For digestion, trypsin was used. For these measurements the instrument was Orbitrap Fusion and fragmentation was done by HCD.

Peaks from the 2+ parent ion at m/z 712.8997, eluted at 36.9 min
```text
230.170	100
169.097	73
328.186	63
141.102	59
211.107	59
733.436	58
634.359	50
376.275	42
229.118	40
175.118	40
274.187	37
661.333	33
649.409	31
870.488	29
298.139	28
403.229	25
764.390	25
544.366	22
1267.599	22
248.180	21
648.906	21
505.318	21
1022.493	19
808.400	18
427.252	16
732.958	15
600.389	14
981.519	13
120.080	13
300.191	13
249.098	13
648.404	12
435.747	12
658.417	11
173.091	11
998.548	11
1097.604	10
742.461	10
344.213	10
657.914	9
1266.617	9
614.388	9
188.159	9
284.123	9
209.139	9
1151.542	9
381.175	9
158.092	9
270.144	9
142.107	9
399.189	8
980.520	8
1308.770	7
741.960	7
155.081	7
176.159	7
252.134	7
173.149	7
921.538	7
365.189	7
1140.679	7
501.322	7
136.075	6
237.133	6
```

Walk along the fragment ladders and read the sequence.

The 2+ precursor at m/z 712.8997 corresponds to a neutral mass of 1423.785 Da.

y series (read from the C-terminus; start 19.018, water plus a proton):
y1 376.275: +357.257 = K(+229.16)
y2 505.318: +129.043 = E
y3 634.359: +129.041 = E
y4 733.436: +99.077 = V
y5 870.488: +137.052 = H
y6 998.548: +128.060 = Q
y7 1097.604: +99.056 = V
Delta mass, final y ion to intact peptide (MH+): 327.19 = a gap, left open

b ladder from the N-terminus, baseline proton = 1.007:
b2 229.118: +228.111 = a gap that could be D + L/I, or E + V, or M + P
b3 328.186: +99.068 = V
b4 427.252: +99.066 = V

The steps fix [228.111]VVQHVEEK[+229.1629], where a mass stands for residues that they leave open.

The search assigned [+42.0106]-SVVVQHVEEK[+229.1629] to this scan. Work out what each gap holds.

- [+42.0106]-SV: calculated 228.111, observed 228.111
Peptide mass: 1423.787 Da (calculated).

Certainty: near certain
Peak labels:
- 211.107: b(2)-H2O
- 229.118: b(2)
- 230.170: cleaved tag
- 300.191: a(3)
- 328.186: b(3)
- 365.189: internal-VQH
- 376.275: y(1)
- 427.252: b(4)
- 435.747: y(5)++
- 505.318: y(2)
- 634.359: y(3)
- 733.436: y(4)
- 870.488: y(5)
- 981.519: y(6)-NH3
- 998.548: y(6)
- 1097.604: y(7)